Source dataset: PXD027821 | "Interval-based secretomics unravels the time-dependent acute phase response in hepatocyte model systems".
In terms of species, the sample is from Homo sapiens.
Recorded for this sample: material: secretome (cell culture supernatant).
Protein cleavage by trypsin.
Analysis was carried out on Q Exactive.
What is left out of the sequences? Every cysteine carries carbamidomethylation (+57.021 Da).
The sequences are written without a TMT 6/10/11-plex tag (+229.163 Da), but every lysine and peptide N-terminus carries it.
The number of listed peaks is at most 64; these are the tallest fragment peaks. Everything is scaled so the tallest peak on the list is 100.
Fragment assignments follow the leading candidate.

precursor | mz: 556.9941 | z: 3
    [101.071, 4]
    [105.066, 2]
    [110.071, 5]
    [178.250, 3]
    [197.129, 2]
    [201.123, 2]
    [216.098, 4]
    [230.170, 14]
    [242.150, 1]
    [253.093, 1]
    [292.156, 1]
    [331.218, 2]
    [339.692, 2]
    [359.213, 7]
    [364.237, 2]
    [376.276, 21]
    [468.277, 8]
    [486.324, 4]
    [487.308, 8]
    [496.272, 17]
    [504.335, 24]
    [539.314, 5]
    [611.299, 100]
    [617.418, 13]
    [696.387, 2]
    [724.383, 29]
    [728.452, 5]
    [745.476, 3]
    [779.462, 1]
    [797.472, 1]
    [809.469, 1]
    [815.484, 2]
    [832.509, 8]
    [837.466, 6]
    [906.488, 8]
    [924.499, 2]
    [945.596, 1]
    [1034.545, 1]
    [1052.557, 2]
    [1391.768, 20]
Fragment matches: 611.30 (b3), 724.38 (b4), 504.34 (y2), 376.28 (y1), 496.27 (b2), 230.17 (whole tag), 617.42 (y3), 906.49 (b6-H2O), 487.31 (y2-NH3), 468.28 (a2), 832.51 (y5), 359.21 (b1), 837.47 (b5), 728.45 (y4-NH3), 110.07 (Imm-H), 216.10 (int(SQ)), 486.32 (y2-H2O), 101.07 (Imm-Q), 745.48 (y4), 201.12 (int(LS)), 696.39 (a4), 924.50 (b6), 815.48 (y5-NH3), 331.22 (a1), 1052.56 (b7), 1034.55 (b7-H2O), 242.15 (int(QL)), 809.47 (a5), 253.09 (int(HD)), 945.60 (y6)
Likeliest peptide: EHDILSQLQK, probability 0.99
Mods: only the fixed ones
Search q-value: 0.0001
Organism: Homo sapiens
Observed mass: 1667.960 Da
Order not fixed by the main ion series: none